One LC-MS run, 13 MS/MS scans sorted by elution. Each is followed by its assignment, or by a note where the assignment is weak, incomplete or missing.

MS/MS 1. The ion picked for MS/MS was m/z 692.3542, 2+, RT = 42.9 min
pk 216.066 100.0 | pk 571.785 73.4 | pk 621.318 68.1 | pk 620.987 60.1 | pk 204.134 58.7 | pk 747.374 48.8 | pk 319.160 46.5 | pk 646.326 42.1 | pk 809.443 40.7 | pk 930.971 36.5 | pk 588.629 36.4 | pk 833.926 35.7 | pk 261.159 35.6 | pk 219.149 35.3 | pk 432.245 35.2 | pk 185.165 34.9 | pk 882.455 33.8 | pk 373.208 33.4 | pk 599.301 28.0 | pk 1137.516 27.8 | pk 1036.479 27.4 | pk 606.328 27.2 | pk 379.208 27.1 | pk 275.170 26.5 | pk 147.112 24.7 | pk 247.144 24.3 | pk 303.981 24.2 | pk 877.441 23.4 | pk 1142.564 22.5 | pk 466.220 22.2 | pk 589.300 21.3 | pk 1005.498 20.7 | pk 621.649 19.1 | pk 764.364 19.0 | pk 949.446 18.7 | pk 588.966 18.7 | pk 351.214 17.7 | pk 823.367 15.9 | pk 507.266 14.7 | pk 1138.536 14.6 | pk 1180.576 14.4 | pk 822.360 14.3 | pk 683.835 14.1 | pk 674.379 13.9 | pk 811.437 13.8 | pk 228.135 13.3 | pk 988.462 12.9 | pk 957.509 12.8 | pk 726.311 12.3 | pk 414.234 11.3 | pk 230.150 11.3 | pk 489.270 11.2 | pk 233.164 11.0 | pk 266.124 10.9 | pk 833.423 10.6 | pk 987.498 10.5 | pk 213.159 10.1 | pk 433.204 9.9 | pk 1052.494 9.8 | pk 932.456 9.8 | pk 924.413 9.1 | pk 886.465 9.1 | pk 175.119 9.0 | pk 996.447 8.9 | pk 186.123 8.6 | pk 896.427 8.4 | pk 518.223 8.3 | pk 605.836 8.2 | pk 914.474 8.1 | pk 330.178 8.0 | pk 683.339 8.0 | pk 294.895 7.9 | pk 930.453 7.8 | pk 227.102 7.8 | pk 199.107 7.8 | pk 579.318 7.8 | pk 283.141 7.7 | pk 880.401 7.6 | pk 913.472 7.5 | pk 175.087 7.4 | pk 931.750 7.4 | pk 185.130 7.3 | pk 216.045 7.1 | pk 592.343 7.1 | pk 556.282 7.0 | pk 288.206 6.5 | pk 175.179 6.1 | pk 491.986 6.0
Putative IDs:
1. AAVHQLC(cam)Q(deam)SLAGK, 0.95
Mass error: -2.7 ppm; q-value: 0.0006; Protein match: Dihydropteridine reductase (QDPR, Q3T0Z7); Organism: Bos taurus
Assigned peaks: 147.112 is y_1, 186.123 is y_2-H2O, 204.134 is y_2, 275.170 is y_3, 351.214 is a_4, 379.208 is b_4, 507.266 is b_5, 571.785 is y_10²⁺, 621.318 is y_11²⁺, 683.835 is parent-NH3²⁺, 764.364 is y_7, 877.441 is y_8, 987.498 is y_9-H2O, 996.447 is b_9, 1005.498 is y_9, 1142.564 is y_10, 1180.576 is b_11

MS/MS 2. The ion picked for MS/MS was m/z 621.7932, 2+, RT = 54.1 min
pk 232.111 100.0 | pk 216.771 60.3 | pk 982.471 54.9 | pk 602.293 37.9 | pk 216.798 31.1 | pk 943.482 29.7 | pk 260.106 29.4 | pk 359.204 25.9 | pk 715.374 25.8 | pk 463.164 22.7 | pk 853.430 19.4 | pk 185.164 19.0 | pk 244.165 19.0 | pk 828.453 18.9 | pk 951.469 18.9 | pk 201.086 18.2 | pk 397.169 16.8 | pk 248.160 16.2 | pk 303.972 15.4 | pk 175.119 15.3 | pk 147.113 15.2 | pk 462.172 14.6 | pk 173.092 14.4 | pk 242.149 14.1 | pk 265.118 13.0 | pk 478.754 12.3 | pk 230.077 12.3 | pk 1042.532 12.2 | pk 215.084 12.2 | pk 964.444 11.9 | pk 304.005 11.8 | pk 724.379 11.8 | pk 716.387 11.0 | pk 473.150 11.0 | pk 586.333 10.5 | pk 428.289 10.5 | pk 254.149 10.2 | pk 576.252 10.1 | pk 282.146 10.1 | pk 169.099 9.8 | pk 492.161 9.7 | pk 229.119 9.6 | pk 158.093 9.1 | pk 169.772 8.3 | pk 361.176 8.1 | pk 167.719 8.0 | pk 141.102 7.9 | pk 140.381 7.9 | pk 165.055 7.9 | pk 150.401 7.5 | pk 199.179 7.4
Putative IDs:
1. C(cam)VEETFLDTK selected as M+1, 0.99
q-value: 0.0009; Protein match: Integrin beta (ITGB8, F1MVW3); Organism: Bos taurus
Assigned peaks: 147.113 is y_1, 232.111 is a_2, 248.160 is y_2, 260.106 is b_2, 853.430 is y_7, 982.471 is y_8

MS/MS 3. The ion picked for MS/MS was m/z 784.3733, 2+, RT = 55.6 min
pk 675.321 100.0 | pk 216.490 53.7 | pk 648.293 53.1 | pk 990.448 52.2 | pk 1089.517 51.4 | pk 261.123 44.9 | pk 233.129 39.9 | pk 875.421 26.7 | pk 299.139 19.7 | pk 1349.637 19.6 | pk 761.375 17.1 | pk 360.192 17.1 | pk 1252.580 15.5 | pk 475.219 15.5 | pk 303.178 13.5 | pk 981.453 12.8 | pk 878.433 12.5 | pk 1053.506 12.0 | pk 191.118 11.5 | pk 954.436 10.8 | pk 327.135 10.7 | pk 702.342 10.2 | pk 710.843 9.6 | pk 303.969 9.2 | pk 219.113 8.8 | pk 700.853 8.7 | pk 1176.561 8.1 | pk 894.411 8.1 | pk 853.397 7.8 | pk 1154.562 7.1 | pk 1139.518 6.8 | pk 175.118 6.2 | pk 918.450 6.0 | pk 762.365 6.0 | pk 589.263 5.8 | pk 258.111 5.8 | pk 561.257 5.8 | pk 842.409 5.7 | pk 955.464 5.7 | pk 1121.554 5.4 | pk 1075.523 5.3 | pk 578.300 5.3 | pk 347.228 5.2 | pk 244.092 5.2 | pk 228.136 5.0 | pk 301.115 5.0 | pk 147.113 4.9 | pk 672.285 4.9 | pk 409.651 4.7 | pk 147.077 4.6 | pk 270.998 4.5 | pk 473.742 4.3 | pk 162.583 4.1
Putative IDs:
1. FAPYVDNISEEQR, 0.99
Mass error: +0.4 ppm; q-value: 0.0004; Protein match: Reticulon (RTN1, E1BP30); Organism: Bos taurus
Assigned peaks: 175.118 is y_1, 191.118 is a_2, 219.113 is b_2, 228.136 is int(NI), 233.129 is int(PY-CO), 258.111 is int(EQ), 261.123 is int(PY), 303.178 is y_2, 360.192 is int(PYV), 475.219 is int(PYVD), 561.257 is y_4, 578.300 is b_5, 589.263 is int(PYVDN), 648.293 is y_5, 675.321 is y_11²⁺, 702.342 is int(PYVDNI), 710.843 is y_12²⁺, 761.375 is y_6, 875.421 is y_7, 990.448 is y_8, 1089.517 is y_9, 1252.580 is y_10, 1349.637 is y_11

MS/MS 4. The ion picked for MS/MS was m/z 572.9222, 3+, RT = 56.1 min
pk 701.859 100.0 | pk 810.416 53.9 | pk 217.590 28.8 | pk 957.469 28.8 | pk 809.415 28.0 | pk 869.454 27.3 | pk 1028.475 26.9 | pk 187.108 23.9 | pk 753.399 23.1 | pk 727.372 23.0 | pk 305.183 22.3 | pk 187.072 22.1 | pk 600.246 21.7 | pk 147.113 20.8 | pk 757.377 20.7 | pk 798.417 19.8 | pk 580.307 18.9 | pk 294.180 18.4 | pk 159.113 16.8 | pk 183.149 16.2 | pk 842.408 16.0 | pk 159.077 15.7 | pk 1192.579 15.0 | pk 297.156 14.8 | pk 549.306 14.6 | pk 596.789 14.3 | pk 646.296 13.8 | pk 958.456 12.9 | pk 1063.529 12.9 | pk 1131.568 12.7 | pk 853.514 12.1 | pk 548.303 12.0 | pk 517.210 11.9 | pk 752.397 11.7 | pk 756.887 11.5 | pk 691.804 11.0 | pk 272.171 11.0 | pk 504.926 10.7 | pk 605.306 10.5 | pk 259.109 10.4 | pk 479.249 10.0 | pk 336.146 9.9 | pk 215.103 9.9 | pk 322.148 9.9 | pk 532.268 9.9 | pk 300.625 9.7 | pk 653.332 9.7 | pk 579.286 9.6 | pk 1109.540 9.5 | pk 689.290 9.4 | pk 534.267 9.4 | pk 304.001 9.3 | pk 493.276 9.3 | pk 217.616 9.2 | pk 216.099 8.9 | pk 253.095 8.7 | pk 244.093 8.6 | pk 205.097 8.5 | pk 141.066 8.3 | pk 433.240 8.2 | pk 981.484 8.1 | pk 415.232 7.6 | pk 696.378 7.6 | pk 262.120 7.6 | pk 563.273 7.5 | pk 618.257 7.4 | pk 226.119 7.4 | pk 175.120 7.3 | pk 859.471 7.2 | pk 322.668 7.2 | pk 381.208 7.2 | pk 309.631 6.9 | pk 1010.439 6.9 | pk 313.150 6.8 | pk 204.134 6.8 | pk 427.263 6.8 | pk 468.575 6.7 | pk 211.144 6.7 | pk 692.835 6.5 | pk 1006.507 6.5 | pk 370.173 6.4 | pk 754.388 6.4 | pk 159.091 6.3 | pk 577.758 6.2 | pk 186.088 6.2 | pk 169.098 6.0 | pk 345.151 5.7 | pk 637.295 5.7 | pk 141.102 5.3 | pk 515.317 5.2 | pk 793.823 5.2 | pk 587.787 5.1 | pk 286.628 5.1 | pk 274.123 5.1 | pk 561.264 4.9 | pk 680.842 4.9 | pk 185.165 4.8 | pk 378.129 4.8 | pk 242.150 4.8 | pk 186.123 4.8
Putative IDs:
1. PSQGM(ox)TAADDFFQGTK, 0.98
Mass error: -0.8 ppm; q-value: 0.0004; Protein match: Dihydropyrimidinase-related protein 1 (CRMP1, A0AAA9TEG5); Organism: Bos taurus
Assigned peaks: 147.113 is y_1, 305.183 is y_3, 313.150 is b_3, 370.173 is b_4, 415.232 is y_4-H2O, 433.240 is y_4, 517.210 is b_5, 580.307 is y_5, 600.246 is b_6-H2O, 618.257 is b_6, 689.290 is b_7, 727.372 is y_6, 842.408 is y_7, 1028.475 is y_9

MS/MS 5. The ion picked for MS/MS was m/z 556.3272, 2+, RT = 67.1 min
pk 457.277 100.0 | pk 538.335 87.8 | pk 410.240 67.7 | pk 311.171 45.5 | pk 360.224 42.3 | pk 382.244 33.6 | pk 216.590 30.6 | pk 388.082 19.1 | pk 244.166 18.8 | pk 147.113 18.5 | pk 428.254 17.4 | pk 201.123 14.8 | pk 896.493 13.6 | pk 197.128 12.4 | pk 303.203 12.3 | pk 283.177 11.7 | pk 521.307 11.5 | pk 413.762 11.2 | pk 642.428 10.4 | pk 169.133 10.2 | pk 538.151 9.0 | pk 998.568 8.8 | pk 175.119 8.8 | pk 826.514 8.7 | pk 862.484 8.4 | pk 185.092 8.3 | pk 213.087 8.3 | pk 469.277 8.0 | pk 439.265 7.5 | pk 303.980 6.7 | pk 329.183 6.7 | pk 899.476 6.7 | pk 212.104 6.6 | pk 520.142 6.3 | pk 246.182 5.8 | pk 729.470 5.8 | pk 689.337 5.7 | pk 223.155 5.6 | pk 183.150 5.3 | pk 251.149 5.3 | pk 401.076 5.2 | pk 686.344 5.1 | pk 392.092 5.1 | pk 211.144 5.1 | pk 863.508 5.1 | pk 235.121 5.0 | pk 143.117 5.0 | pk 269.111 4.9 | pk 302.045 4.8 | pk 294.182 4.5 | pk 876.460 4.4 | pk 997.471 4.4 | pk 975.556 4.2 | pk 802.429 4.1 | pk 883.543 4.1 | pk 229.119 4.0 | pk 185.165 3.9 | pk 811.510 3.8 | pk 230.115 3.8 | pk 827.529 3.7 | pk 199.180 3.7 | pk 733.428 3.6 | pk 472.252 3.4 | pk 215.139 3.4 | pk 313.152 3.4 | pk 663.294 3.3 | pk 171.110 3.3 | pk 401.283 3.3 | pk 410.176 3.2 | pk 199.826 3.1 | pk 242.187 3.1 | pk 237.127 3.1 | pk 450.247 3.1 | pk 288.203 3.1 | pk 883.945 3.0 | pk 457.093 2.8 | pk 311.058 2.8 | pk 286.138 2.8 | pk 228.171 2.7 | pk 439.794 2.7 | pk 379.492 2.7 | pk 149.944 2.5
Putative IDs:
1. LDGPSGALLLR, 0.90
Mass error: +0.1 ppm; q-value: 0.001; Protein match: Vasopressin-neurophysin 2-copeptin (AVP, P01180); Organism: Bos taurus
Assigned peaks: 175.119 is y_1, 201.123 is a_2, 229.119 is b_2, 286.138 is b_3, 288.203 is y_2, 401.283 is y_3, 413.762 is y_8²⁺, 642.428 is y_6, 729.470 is y_7, 826.514 is y_8, 883.543 is y_9, 998.568 is y_10

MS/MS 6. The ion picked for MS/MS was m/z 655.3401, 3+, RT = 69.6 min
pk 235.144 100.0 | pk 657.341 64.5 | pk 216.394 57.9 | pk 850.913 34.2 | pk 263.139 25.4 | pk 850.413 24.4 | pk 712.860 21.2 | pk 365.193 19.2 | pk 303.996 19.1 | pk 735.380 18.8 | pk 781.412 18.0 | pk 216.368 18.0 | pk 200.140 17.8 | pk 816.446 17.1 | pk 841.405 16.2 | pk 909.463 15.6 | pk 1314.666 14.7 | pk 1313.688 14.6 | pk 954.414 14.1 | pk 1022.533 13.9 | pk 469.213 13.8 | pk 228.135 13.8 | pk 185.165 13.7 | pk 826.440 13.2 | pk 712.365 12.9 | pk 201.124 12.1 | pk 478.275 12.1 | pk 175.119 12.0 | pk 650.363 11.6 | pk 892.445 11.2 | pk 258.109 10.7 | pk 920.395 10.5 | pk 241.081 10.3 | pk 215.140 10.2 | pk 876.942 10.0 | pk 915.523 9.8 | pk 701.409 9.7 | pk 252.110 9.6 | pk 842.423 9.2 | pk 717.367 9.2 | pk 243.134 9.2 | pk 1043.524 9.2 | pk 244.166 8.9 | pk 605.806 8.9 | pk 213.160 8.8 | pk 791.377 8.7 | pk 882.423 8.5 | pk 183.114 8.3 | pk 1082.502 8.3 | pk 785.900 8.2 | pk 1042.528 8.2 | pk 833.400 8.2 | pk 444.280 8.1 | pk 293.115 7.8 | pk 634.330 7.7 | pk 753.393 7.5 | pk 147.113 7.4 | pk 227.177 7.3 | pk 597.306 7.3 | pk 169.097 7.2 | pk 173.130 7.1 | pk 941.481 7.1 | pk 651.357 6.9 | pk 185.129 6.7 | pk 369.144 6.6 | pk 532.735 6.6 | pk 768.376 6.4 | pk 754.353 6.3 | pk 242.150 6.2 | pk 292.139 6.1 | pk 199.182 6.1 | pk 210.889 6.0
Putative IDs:
1. NHLISSTPATDYFLQQK selected as M+1, 0.90
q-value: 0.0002; Protein match: Oxysterol-binding protein (OSBPL8, A0A3Q1LU41); Organism: Bos taurus
Assigned peaks: 147.113 is y_1, 252.110 is b_2, 365.193 is b_3, 478.275 is b_4, 597.306 is y_10-NH3²⁺, 605.806 is y_10²⁺, 634.330 is b_6-H2O, 735.380 is b_7-H2O, 753.393 is b_7, 826.440 is y_6, 833.400 is b_8-NH3, 941.481 is y_7, 1022.533 is b_10, 1042.528 is y_8, 1043.524 is y_8 iso1

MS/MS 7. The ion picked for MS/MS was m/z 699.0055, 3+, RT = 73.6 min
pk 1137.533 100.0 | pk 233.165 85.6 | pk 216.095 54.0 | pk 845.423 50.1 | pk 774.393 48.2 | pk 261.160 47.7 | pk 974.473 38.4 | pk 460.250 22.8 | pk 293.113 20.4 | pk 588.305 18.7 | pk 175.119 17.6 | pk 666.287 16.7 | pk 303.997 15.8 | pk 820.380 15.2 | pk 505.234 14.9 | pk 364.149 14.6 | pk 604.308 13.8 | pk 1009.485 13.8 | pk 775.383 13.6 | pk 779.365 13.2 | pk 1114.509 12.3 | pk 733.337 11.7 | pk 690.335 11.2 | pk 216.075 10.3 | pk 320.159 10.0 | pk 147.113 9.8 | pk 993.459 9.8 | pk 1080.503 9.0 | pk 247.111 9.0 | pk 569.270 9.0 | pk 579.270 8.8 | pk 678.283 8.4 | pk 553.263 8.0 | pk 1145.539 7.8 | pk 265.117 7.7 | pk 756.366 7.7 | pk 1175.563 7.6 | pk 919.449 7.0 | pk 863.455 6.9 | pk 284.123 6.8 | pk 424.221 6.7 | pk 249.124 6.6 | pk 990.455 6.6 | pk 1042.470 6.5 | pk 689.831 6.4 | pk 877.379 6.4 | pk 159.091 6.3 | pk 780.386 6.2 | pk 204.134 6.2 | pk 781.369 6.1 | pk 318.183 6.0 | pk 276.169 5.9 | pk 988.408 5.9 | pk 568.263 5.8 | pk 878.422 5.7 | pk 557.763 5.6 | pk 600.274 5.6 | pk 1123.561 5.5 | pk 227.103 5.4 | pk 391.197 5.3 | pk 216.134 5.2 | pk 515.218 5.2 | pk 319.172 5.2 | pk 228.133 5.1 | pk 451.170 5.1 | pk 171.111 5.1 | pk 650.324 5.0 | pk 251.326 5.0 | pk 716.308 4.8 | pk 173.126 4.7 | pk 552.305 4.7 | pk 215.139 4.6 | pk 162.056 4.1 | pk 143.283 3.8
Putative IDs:
1. TFALAGSVDSPEVSEVADSGR selected as M+1, 0.90
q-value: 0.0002; Protein match: Synemin (SYNM, E1BIS6); Organism: Bos taurus
Assigned peaks: 175.119 is y_1, 249.124 is b_2, 319.172 is y_3, 320.159 is b_3, 505.234 is y_5, 604.308 is y_6, 716.308 is y_7-NH3, 733.337 is y_7, 820.380 is y_8, 919.449 is y_9, 1145.539 is y_11, 1175.563 is b_12

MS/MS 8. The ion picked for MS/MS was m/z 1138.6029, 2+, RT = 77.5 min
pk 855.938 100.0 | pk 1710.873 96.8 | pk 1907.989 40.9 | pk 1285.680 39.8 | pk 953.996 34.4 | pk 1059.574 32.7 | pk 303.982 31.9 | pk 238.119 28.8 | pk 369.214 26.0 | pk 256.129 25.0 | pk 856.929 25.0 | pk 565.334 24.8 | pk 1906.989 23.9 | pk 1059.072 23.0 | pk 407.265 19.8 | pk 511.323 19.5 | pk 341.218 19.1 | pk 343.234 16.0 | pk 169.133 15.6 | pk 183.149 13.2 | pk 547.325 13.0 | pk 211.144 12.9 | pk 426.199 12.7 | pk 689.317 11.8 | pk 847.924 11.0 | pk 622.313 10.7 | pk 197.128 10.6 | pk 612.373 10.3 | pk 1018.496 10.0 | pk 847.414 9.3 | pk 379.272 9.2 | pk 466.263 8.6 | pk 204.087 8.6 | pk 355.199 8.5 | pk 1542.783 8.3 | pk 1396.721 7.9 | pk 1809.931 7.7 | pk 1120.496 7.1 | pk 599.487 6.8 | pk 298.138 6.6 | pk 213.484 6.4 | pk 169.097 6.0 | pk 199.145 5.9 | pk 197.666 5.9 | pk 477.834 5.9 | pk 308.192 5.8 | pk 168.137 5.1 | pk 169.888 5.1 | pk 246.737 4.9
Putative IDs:
1. ASPLPVPAEQPFQETATPAPVK selected as M+1, 0.90
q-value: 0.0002; Protein match: Protein piccolo (PCLO, F1N415); Organism: Bos taurus
Assigned peaks: 169.097 is int(PA), 169.133 is int(PV-CO), 183.149 is int(PL-CO), 197.128 is int(PV), 211.144 is int(PL), 238.119 is b_3-H2O, 256.129 is b_3, 298.138 is int(PAE), 341.218 is a_4, 343.234 is y_3, 369.214 is b_4, 407.265 is int(PLPV), 426.199 is int(PAEQ), 466.263 is b_5, 511.323 is y_5, 547.325 is b_6-H2O, 565.334 is b_6, 612.373 is y_6, 855.938 is y_16²⁺, 953.996 is y_18²⁺, 1059.072 is y_20²⁺, 1059.574 is y_20²⁺ iso1, 1285.680 is y_12, 1396.721 is y_13-NH3, 1542.783 is y_14, 1710.873 is y_16, 1809.931 is y_17, 1906.989 is y_18, 1907.989 is y_18 iso1

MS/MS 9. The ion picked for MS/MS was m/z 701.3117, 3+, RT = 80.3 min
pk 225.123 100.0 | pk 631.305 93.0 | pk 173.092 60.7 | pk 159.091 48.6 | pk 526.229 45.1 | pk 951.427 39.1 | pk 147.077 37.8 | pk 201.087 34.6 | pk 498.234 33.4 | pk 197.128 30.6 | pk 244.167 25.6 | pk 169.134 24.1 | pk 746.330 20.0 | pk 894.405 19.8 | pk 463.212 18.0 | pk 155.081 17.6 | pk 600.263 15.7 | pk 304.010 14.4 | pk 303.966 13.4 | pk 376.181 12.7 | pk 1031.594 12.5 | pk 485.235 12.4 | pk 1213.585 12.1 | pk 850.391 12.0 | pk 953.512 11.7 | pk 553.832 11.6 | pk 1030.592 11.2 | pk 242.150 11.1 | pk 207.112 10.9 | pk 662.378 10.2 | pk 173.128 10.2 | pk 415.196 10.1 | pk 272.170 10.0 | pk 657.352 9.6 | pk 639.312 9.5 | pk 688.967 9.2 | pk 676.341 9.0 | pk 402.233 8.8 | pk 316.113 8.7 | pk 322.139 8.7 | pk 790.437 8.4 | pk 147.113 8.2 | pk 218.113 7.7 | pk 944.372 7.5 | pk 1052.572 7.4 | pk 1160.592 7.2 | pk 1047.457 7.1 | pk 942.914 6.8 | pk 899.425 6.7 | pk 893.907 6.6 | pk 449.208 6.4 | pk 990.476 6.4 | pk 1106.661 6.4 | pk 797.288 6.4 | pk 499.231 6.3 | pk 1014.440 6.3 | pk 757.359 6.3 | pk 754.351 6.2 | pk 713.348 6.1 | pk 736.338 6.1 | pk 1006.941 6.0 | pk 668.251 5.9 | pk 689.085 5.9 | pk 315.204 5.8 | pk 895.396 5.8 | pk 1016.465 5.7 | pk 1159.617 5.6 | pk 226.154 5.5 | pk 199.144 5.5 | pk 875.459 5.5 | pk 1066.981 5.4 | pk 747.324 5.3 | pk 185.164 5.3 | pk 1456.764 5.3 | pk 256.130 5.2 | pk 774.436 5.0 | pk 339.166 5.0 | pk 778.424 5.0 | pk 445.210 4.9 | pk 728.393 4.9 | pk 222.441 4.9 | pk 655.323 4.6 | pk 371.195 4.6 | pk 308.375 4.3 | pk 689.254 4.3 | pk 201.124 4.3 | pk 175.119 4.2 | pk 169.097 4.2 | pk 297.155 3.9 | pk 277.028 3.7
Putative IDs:
1. AEDSGEYHC(cam)VYQ(deam)FLSAPK, 0.30
2. anything else, 0.70
Assigned peaks: 147.113 is y_1, 173.092 is a_2, 201.087 is b_2, 226.154 is y_2-H2O, 244.167 is y_2, 256.130 is int(SAP), 315.204 is y_3, 316.113 is b_3, 402.233 is y_4, 662.378 is y_6, 757.359 is y_12²⁺, 850.391 is y_14²⁺, 893.907 is y_15²⁺, 942.914 is y_16-NH3²⁺, 951.427 is y_16²⁺, 1006.941 is y_17-H2O²⁺, 1213.585 is y_10

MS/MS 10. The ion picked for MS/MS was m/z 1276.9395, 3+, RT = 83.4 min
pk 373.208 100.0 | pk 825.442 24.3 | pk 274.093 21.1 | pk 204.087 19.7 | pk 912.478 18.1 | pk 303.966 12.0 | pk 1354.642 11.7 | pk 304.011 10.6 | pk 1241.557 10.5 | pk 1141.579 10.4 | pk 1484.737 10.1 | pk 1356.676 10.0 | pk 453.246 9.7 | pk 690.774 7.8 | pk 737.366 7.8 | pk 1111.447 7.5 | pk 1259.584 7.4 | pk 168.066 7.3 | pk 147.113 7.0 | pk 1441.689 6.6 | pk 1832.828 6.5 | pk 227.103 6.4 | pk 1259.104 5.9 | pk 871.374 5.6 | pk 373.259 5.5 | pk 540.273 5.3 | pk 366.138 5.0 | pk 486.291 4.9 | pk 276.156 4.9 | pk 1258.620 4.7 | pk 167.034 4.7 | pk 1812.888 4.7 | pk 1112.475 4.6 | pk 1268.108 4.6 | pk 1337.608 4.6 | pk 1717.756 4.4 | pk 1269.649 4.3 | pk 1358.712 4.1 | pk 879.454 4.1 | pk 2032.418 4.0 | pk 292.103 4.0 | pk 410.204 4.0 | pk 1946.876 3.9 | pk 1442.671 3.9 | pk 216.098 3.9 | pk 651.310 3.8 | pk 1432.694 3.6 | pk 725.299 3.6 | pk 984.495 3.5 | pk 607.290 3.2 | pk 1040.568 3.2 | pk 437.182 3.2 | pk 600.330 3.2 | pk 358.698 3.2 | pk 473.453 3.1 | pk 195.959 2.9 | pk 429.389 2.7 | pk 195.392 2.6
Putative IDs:
1. QQGLEDAEQELLSDDASSVSQIQSQTQSPQNIPEK selected as M+1, 0.90
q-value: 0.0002; Protein match: Adducin 3 (ADD3, A0A3Q1NDE1); Organism: Bos taurus
Assigned peaks: 147.113 is y_1, 216.098 is int(SQ), 227.103 is int(PE), 276.156 is y_2, 373.208 is y_3, 410.204 is b_4-NH3, 453.246 is int(PQNI), 486.291 is y_4, 600.330 is y_5, 725.299 is b_7-NH3, 825.442 is y_7, 871.374 is b_8, 912.478 is y_8, 1111.447 is b_10-NH3, 1141.579 is y_10, 1241.557 is b_11, 1269.649 is y_11, 1337.608 is b_12-NH3, 1354.642 is b_12, 1356.676 is y_12, 1441.689 is b_13, 1484.737 is y_13, 1812.888 is y_16

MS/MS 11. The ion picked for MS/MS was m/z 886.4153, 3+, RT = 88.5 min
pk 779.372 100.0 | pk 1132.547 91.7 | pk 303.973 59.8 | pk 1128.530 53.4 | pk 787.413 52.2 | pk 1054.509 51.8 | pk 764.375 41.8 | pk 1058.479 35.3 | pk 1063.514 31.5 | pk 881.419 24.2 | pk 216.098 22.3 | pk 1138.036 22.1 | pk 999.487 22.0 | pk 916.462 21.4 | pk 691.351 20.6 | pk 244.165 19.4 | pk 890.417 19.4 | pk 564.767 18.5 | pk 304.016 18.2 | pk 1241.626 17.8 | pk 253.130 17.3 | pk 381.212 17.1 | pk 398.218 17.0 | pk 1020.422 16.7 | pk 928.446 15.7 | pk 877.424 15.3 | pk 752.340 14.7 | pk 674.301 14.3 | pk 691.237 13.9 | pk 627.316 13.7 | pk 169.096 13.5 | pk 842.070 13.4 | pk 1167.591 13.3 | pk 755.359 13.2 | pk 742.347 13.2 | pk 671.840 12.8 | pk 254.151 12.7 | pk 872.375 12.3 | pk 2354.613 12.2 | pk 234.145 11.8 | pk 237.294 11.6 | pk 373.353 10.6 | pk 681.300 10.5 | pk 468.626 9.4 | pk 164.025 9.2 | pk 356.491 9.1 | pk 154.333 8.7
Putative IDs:
1. LREDQDDSVSESQIFQPDWFSK selected as M+1, 0.90
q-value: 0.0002
Assigned peaks: 234.145 is y_2, 381.212 is y_3, 681.300 is b_12²⁺, 779.372 is y_6, 872.375 is b_7, 890.417 is y_7-NH3, 1054.509 is y_8, 1058.479 is b_9, 1167.591 is y_9

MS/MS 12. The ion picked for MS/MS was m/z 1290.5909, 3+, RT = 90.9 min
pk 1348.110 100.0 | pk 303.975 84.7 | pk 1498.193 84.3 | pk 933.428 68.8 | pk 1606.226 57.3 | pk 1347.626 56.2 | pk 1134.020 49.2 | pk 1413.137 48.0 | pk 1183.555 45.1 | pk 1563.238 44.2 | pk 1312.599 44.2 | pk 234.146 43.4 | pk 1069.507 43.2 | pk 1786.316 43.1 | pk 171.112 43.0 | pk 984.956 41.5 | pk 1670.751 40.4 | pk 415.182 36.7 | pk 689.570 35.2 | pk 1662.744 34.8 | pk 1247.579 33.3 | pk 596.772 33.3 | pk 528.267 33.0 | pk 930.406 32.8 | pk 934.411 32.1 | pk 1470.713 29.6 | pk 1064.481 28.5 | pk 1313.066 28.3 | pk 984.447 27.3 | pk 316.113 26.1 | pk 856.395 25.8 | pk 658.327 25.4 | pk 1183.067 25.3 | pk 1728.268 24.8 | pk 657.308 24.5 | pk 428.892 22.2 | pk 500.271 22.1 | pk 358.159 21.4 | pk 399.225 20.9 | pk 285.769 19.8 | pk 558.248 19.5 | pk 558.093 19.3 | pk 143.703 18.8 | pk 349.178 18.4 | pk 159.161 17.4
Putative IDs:
1. VAEDLESEGLMAEEVQAVQQQEVYGAMPRDESDSK selected as M+2, 0.99
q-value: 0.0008; Protein match: Spectrin alpha chain, non-erythrocytic 1 (SPTAN1, A0A3Q1N827); Organism: Bos taurus
Assigned peaks: 171.112 is b_2, 234.146 is y_2, 316.113 is int(AED), 349.178 is y_3, 358.159 is int(EDL), 415.182 is b_4, 500.271 is a_5, 528.267 is b_5, 596.772 is y_11²⁺, 657.308 is b_6, 856.395 is y_15²⁺, 930.406 is b_9, 933.428 is y_8, 984.447 is y_17²⁺, 984.956 is y_17²⁺ iso1, 1064.481 is y_9, 1069.507 is y_19²⁺, 1183.067 is y_21²⁺, 1247.579 is y_22²⁺, 1347.626 is y_24²⁺, 1413.137 is y_25²⁺, 1498.193 is y_27²⁺, 1606.226 is y_29²⁺, 1670.751 is y_30²⁺

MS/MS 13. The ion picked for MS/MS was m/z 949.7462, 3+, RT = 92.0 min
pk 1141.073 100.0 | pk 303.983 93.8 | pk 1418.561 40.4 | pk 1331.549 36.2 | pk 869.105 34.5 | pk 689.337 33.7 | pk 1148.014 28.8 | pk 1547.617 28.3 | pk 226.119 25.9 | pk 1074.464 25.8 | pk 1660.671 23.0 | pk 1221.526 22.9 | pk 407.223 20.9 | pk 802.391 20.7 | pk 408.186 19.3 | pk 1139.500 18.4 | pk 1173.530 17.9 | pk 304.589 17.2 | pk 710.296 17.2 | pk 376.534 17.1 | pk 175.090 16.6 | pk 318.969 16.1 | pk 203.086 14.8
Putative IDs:
1. MADSFFGTDTILESPDDFSQHDQDK selected as M+1, 0.90
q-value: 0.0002; Protein match: Ankyrin 3 (ANK3, A0AAA9RXF1); Organism: Bos taurus
Assigned peaks: 175.090 is a_2, 203.086 is b_2, 1074.464 is y_19²⁺, 1139.500 is y_20-NH3²⁺, 1148.014 is y_20²⁺, 1221.526 is y_21²⁺, 1331.549 is y_11, 1418.561 is y_12, 1547.617 is y_13

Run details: The sample material stems from Bos taurus. Tissue homogenised with beads, protein extracted and digested with the PreOmics iST kit; peptides in 3% acetonitrile/0.1% formic acid analysed by label-free nanoLC-MS/MS on an M-Class UPLC coupled to a Q Exactive HF-X; MaxQuant/Andromeda search. Recorded for this sample: material: hypothalamic arcuate nucleus. The digesting enzyme was trypsin. These are HCD spectra.